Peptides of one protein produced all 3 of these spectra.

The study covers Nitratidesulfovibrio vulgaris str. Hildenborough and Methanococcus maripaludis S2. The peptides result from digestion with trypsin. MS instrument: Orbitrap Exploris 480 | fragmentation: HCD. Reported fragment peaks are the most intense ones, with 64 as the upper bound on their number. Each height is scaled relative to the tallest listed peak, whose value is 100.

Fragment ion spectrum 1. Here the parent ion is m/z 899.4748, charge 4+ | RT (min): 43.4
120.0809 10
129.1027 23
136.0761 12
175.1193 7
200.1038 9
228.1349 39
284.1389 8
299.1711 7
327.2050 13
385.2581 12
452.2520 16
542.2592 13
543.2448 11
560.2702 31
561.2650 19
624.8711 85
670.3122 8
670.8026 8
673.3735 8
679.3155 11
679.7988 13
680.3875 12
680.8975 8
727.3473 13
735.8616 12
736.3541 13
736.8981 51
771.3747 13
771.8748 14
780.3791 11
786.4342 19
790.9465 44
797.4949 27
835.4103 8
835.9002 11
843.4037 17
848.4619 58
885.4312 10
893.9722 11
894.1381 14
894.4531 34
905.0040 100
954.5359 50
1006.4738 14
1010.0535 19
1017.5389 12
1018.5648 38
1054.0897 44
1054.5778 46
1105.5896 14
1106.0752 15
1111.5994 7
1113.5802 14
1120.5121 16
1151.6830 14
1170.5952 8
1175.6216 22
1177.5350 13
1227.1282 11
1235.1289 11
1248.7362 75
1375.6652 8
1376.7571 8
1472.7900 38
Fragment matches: y1 +R 175.1193, y3 +PL 385.2581, y7 797.4949, y10 +PEK 1151.6830, y11 +P 1248.7362, y11^2+ 624.8711, y14^2+ +GFQ 790.9465, y15^2+ +D 848.4619, y16^2+ +I 905.0040, y17^2+ +V 954.5359, y18^2+ +Q 1018.5648, y19^2+ +A 1054.0897, y25^2+ 1376.7571, b5 560.2702, b7 +PW 843.4037, b8 +Y 1006.4738, b9 +N 1120.5121, b10 +G 1177.5350, b14^2+ 780.3791, y12-NH3^2+ 680.3875, y18-NH3^2+ 1010.0535, b5-H2O 542.2592, b5-NH3 543.2448, b12-H2O^2+ 679.3155, b13-H2O^2+ 735.8616, b13-NH3^2+ 736.3541, b14-H2O^2+ 771.3747, b14-NH3^2+ 771.8748, b15-H2O^2+ 835.4103, b15-NH3^2+ 835.9002, b16-NH3^2+ 885.4312, internal-AQ 200.1038, internal-QV 228.1349, internal-PW 284.1389, internal-AQV 299.1711, internal-KPT 327.2050, internal-PPEK 452.2520, F immonium 120.0809, Y immonium 136.0761
Hits:
  KSENTPWYNGPTLAQVIDGFQPPEKPTTLPLR, 99%

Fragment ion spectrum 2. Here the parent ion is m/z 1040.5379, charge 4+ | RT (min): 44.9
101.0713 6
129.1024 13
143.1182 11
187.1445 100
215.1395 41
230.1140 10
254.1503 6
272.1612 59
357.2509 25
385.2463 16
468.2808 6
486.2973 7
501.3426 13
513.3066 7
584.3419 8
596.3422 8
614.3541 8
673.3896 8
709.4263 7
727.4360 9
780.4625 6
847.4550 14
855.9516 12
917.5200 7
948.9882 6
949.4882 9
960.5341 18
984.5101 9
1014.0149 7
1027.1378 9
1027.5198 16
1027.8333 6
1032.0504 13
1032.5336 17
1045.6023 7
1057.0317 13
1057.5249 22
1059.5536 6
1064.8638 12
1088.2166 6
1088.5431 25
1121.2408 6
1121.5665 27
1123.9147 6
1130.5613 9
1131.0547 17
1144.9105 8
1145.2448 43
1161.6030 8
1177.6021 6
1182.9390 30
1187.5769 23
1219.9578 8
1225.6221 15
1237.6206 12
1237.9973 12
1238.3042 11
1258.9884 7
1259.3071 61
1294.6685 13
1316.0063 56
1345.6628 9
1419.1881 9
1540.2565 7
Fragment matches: y3^2+ +LLK 187.1445, y4 +Q 501.3426, y6 +GD 673.3896, y8 +ML 917.5200, y9 +K 1045.6023, y14^2+ 855.9516, y16^2+ +AD 948.9882, y18^2+ +SE 1057.0317, y19^2+ +F 1130.5613, y20^2+ +N 1187.5769, y28^3+ 1088.2166, y29^3+ +V 1121.2408, y30^3+ +A 1144.9105, y33^3+ +TQL 1258.9884, b2 +TL 215.1395, b3 +G 272.1612, b4 +I 385.2463, b5 +T 486.2973, b6 +Q 614.3541, b7 +L 727.4360, y1-H2O 129.1024, y14-NH3^2+ 847.4550, y19-H2O^2+ 1121.5665, b3-H2O 254.1503, b5-H2O 468.2808, b6-H2O 596.3422, b7-H2O 709.4263, b8-H2O 780.4625, b26-H2O^2+ 1419.1881, a4 357.2509, internal-TQ 230.1140, Q immonium 101.0713, y16^2+ isotope 949.4882, y18^2+ isotope 1057.5249, y19^2+ isotope 1131.0547
Hits:
  TLGITQLAVAINKM(+15.99)DTVNFSEADYNEMKKMLGDQLLK, 99%

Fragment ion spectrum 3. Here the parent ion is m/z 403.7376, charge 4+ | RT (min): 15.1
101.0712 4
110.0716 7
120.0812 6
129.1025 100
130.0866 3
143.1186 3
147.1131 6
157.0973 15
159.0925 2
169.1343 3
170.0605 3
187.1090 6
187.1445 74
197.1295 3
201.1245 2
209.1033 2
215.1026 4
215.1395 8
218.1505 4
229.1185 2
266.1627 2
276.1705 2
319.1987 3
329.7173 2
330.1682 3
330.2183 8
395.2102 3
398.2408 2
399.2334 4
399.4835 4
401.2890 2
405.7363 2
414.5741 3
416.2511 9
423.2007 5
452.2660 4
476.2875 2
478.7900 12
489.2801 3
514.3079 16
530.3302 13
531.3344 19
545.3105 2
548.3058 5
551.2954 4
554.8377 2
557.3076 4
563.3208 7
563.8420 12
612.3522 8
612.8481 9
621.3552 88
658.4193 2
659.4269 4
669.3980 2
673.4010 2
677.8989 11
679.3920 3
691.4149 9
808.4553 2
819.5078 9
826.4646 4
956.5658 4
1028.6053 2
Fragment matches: y1 +K 147.1131, y2 +A 218.1505, y3 +T 319.1987, y4 +P 416.2511, y5 +F 563.3208, y6 +K 691.4149, y7 +K 819.5078, y8 +H 956.5658, y8^2+ 478.7900, y9^2+ +A 514.3079, y10^2+ +V 563.8420, y11^2+ +D 621.3552, y11^3+ 414.5741, y12^2+ +I 677.8989, y12^3+ 452.2660, b2 +GV 157.0973, b14^3+ 489.2801, y1-NH3 130.0866, y2-NH3 201.1245, y4-H2O 398.2408, y5-H2O 545.3105, y6-H2O 673.4010, y10-H2O^2+ 554.8377, y11-H2O^2+ 612.3522, y11-NH3^2+ 612.8481, a2 129.1025, precursor-H2O^4+ 399.2334, precursor-NH3^4+ 399.4835, internal-DV-CO 187.1090, internal-TI-CO 187.1445, internal-TI-H2O 197.1295, internal-AH 209.1033, internal-DV 215.1026, internal-TI 215.1395, internal-ID 229.1185, internal-HK 266.1627, internal-KF 276.1705, internal-TID 330.1682, internal-DVAH 423.2007, H immonium 110.0716, F immonium 120.0812
Hits:
  GVTIDVAHKKFPTAK, 99%

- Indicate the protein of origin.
  Elongation factor 1-alpha (tuf, Q6LXI1, Methanococcus maripaludis).

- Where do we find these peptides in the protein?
  GVTIDVAHKKFPTAK (70-84), TLGITQLAVAINKMDTVNFSEADYNEMKKMLGDQLLK (138-174), KSENTPWYNGPTLAQVIDGFQPPEKPTTLPLR (199-230).

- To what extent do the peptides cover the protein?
  20% of the sequence (84 out of 428 residues).